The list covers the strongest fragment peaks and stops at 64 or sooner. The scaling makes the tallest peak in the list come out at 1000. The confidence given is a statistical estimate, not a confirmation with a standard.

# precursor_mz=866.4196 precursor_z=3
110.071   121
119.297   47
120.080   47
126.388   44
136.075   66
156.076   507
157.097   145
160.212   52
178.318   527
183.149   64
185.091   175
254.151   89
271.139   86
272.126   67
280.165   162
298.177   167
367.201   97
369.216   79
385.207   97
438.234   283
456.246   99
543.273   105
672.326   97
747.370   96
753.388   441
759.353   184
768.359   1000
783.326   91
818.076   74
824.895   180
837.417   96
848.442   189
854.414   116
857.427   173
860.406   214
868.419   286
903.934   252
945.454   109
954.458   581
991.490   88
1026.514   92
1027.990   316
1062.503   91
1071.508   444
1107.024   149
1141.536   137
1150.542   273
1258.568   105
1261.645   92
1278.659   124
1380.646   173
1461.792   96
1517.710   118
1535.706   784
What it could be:
- SPLSASFTASLPGSSSEHTPQASTIH | 0.99
Calculated monoisotopic mass: 2596.2405 Da | Mass error: -1.4 ppm | Share of listed intensity explained: 76% | Backbone bonds with an ion: 13 of 25 | Neutral mass: 2596.237 Da | Specificity: one end was not made by the enzyme | Residues the ladder does not order: S1-P2, P12-E17, H18-T19, P20-I25
Marked peaks: y1 156.076, y7 753.388, y9 991.490, y15 1535.706, y15^2+ 768.359, y16^2+ 824.895, y17^2+ 868.419, y18^2+ 903.934, y19^2+ 954.458, y20^2+ 1027.990, y21^2+ 1071.508, y22^2+ 1107.024, y23^2+ 1150.542, b2 185.091, b3 298.177, b4 385.207, b5 456.246, b6 543.273, y8-NH3 837.417, y15-H2O 1517.710, y15-H2O^2+ 759.353, y19-H2O^2+ 945.454, y23-H2O^2+ 1141.536, b3-H2O 280.165, b4-H2O 367.201, b5-H2O 438.234, b7-H2O 672.326, b22-NH3^2+ 1062.503, a2 157.097, prec-H2O^3+ 860.406, internal PLSA 369.216, imm. H 110.071, imm. F 120.080

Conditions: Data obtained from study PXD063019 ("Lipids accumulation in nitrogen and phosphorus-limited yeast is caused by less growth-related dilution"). Species in the dataset: Yarrowia lipolytica and Rhodotorula toruloides. For digestion, trypsin was used. These are HCD spectra.